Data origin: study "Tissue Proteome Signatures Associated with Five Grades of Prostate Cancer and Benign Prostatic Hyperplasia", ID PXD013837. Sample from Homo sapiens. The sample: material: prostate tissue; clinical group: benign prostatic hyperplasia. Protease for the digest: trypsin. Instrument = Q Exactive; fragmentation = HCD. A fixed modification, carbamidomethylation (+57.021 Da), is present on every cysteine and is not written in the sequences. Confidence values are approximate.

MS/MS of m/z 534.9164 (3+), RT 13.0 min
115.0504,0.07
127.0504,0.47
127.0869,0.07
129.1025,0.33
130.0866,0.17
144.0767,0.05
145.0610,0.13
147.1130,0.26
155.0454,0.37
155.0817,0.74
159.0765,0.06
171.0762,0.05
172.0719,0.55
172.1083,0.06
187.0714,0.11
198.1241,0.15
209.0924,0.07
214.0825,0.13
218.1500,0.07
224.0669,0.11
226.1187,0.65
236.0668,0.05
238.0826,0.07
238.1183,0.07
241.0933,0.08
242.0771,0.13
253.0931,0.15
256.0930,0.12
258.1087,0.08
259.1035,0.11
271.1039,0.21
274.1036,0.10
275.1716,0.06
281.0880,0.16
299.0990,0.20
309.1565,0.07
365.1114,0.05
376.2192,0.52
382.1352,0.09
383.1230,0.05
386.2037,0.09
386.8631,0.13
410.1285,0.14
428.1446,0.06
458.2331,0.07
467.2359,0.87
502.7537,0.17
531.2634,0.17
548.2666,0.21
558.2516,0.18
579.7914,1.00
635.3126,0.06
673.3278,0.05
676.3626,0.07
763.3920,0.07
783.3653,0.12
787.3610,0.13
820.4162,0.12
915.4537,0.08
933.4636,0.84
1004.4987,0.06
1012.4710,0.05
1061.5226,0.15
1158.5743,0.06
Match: GNSGEPGAP[Oxidation]GSKGDTGAK
P(correct): 0.90
Other contenders: -
Formula: C63H103N21O28
Error: -0.5 ppm
Intensity explained: 82%
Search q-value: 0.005
Protein: Collagen alpha-1(I) chain (COL1A1, P02452)
Order not shown by the fragments: G1-N2, G4-E5, G13-D14
Peak annotations: y1+ at 147.1130, y2+ at 218.1500, y3+ at 275.1716, y4+ at 376.2192, y6+ at 548.2666, y7+ at 676.3626, y8+ at 763.3920, y9+ at 820.4162, y10+ at 933.4636, y10++ at 467.2359, y11+ at 1004.4987, y11++ at 502.7537, y12+ at 1061.5226, y12++ at 531.2634, y13+ at 1158.5743, y13++ at 579.7914, b2+ at 172.0719, b3+ at 259.1035, y1-H2O+ at 129.1025, y1-NH3+ at 130.0866, y10-H2O+ at 915.4537, y10-H2O++ at 458.2331, y14-H2O++ at 635.3126, b2-NH3+ at 155.0454, b3-H2O+ at 241.0933, b3-NH3+ at 242.0771, b4-NH3+ at 299.0990, b5-NH3+ at 428.1446, a2+ at 144.0767, SG-H2O internal at 127.0504, PG-CO internal at 127.0869, SG internal at 145.0610, PG internal at 155.0817, TG internal at 159.0765, P[Oxidation]G internal at 171.0762, GE internal at 187.0714, PGA internal at 226.1187, SGE-H2O internal at 256.0930, P[Oxidation]GS internal at 258.1087, SGE internal at 274.1036, P[Oxidation]GSK internal at 386.2037, P[Oxidation]GSKGD internal at 558.2516